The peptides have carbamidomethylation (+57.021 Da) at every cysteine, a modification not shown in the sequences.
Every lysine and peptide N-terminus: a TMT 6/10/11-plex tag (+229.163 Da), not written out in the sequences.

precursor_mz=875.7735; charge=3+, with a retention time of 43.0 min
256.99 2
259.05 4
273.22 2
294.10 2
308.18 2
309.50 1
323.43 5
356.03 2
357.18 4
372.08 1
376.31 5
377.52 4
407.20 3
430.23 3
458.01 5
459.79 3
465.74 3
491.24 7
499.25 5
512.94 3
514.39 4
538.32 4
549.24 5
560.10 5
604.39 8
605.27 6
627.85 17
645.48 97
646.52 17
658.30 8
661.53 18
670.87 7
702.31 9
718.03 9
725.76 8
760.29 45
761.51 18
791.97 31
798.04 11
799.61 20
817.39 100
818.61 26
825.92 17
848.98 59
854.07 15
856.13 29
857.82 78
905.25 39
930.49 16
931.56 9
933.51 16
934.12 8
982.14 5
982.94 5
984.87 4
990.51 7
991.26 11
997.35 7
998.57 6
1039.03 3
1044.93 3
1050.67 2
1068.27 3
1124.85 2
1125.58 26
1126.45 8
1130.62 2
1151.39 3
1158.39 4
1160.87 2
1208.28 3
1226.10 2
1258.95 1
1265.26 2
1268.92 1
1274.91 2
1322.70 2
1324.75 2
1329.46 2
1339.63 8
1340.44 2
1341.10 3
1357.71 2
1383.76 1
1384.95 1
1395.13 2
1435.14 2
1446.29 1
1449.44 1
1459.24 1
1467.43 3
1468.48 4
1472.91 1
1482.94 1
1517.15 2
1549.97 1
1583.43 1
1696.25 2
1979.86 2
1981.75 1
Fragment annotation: {"323.43": "y4^2", "465.74": "y7^2", "645.48": "y4", "646.52": "y4 iso1", "658.30": "b4", "661.53": "b10-18^2", "725.76": "b11-18^2 or b11-17^2", "760.29": "y5", "791.97": "b12^2", "799.61": "b13-98^2", "817.39": "y6", "856.13": "b14-98^2", "905.25": "b14^2", "930.49": "y7", "931.56": "y7 iso1", "933.51": "b15^2", "982.14": "b16-18^2", "990.51": "b17-98^2", "991.26": "b16^2", "997.35": "b7", "1125.58": "b8 or b19^2", "1339.63": "b10", "1340.44": "b10 iso1"}
Suggested sequence: SSSS[Phospho]PELQTLQDILGDPGDK
Reliability: tentative, 45%
Alternatives: SS[Phospho]SSPELQTLQDILGDPGDK - doubtful, 25%; SSS[Phospho]SPELQTLQDILGDPGDK - doubtful, 20%; S[Phospho]SSSPELQTLQDILGDPGDK - doubtful, 5%
Taxon: Homo sapiens
Neutral mass: 2624.299 Da

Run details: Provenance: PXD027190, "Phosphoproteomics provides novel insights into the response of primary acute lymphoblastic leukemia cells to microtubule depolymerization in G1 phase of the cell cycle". The sample material stems from Homo sapiens. Sample conditions: strain: ALL-5 primary acute lymphoblastic leukemia cells; material: cells (G1 phase, elutriated); health: acute lymphoblastic leukemia; medium: Iscove's Modified Dulbecco's Medium with supplements; extract: phosphopeptide enriched (TiO2 and Fe-NTA). The digestion used trypsin. Note that the instrument was Orbitrap Fusion Lumos. Fragment m/z values are accurate only to about 0.5.